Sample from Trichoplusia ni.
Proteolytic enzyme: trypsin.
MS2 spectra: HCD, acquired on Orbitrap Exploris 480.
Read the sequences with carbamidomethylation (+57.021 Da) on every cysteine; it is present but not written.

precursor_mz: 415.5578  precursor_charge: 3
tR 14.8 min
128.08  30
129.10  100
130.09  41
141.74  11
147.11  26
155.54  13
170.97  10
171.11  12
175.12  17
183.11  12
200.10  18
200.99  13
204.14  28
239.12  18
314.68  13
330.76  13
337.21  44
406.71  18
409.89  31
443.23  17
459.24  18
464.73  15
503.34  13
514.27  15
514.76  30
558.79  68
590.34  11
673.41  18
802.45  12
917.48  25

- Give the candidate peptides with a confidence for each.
  KAQDEARELGK (confidence 99%)

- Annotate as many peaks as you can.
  [(147.11, "y1"), (204.14, "y2"), (673.41, "y6"), (337.21, "y6++"), (802.45, "y7"), (917.48, "y8"), (459.24, "y8++"), (558.79, "y10++"), (443.23, "b4"), (464.73, "b8++"), (129.10, "y1-H2O"), (130.09, "y1-NH3"), (514.27, "y9-H2O++"), (514.76, "y9-NH3++"), (183.11, "b2-NH3"), (409.89, "precursor-NH3+++"), (171.11, "LG internal"), (200.10, "AQ internal")]

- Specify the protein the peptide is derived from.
  Lamin-C-like (LOC113501742, A0A7E5WDM1), residues 182 to 192.

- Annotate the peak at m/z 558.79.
  At m/z 558.79: y10++, corresponding to the last 10 residues (AQDEARELGK), charge 2+.

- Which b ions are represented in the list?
  b4 and b8.

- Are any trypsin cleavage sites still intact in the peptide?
  2 altogether: after K1 and R7.